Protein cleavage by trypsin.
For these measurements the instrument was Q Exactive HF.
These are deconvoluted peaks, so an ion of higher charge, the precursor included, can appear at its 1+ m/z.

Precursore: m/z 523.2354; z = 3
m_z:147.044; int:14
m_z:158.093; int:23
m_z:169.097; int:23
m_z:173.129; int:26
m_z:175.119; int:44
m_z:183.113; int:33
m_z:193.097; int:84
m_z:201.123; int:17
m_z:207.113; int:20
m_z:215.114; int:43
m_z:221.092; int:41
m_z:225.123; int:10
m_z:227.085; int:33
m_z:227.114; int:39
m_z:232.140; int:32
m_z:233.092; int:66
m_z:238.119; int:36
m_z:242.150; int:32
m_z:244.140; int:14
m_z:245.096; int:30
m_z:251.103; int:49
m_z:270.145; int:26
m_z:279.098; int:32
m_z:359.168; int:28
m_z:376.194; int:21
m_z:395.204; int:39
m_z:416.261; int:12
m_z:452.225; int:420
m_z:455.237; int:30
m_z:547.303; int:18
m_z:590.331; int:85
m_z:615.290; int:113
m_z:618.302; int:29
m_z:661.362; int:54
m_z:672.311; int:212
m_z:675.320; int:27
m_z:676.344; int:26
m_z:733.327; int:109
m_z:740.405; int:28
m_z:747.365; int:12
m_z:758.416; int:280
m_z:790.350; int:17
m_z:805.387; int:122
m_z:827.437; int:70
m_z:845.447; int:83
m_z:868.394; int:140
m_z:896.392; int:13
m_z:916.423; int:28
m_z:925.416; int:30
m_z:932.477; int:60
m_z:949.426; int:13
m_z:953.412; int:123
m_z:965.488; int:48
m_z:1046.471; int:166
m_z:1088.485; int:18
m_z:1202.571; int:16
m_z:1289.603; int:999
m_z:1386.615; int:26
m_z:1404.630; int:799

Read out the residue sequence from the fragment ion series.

Precursor m/z 523.2354, charge 3+, neutral mass 1566.684 Da.

y ladder from the C-terminus, baseline water + proton = 19.018:
y1 175.119: +156.101 = R
y2 232.140: +57.021 = G
y3 395.204: +163.064 = Y
y4 452.225: +57.021 = G
y5 615.290: +163.065 = Y
y6 672.311: +57.021 = G
y(n) 949.426: +277.115 = a gap (could be N + Y, in either order)
y(n) 1046.471: +97.045 = P
y(n) 1202.571: +156.100 = R
y(n) 1289.603: +87.032 = S
y(n) 1404.630: +115.027 = D
What is left from the last y ion to MH+: 163.06 = Y

b series, read from the N-terminus, beginning at a proton (1.007):
b2 279.098: +278.091 = a gap (could be D + Y, or F + M, or M + M(+15.99), in either order)
b(n) 733.327: +454.229 = unidentified residues
b(n) 896.392: +163.065 = Y
b(n) 953.412: +57.020 = G

Joining the ladders at b 733.327 and y 949.426: 114.05 = a gap consistent with N, or G + G

These steps get as far as YDSRP(114.05 Da)YGYGYGR, leaving the gaps open.

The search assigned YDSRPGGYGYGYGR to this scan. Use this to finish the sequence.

GG weighs 114.043, for the gap of 114.05.
Its calculated mass is 1566.685 Da, and the precursor gives 1566.684.

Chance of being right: 0.99
Fragment annotation:
175.119  y1 +R
232.140  y2 +G
395.204  y3 +Y
452.225  y4 +G
615.290  y5 +Y
672.311  y6 +G
949.426  y9 +GGY
1046.471  y10 +P
1202.571  y11 +R
1289.603  y12 +S
1404.630  y13 +D
279.098  b2 +YD
733.327  b7
896.392  b8 +Y
953.412  b9 +G
158.093  y1-NH3
215.114  y2-NH3
1386.615  y13-H2O
251.103  a2
868.394  a8
925.416  a9
193.097  internal-GY-CO
221.092  internal-GY
244.140  internal-SR
359.168  internal-DSR